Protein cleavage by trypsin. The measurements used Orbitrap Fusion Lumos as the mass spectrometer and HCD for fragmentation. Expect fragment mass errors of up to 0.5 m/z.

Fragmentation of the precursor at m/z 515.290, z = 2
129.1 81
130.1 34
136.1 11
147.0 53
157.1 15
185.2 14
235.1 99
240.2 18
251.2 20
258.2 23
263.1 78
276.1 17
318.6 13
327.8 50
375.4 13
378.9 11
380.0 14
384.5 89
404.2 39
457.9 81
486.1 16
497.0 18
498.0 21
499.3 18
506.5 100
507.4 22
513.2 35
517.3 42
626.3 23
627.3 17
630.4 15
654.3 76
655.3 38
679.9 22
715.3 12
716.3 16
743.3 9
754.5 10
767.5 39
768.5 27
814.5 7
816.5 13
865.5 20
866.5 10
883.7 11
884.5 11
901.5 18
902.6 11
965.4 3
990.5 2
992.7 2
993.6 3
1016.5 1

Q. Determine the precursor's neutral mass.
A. The m/z less the proton mass (1.00728), all multiplied by 2, is 1028.565 Da.

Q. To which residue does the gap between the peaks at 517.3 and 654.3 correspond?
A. Observed 137.0, residue mass 137.1, matched to histidine (H).

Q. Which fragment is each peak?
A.
147.0 y1
276.1 y2
404.2 y3
517.3 y4
654.3 y5
327.8 y5^2
767.5 y6
384.5 y6^2
457.9 y7^2
263.1 b2
513.2 b4
626.3 b5
754.5 b6
129.1 y1-18
258.2 y2-18
499.3 y4-18
375.4 y6-18^2
865.5 b7-18
235.1 a2
506.5 precursor-18^2
655.3 y5 iso1
866.5 b7-18 iso1

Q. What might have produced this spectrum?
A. DFLHIKEK (confident)

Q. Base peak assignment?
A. Peak m/z 506.5 -> precursor-18^2: the whole peptide after loss of water.

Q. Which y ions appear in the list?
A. y1, y2, y3, y4, y5, y6 and y7.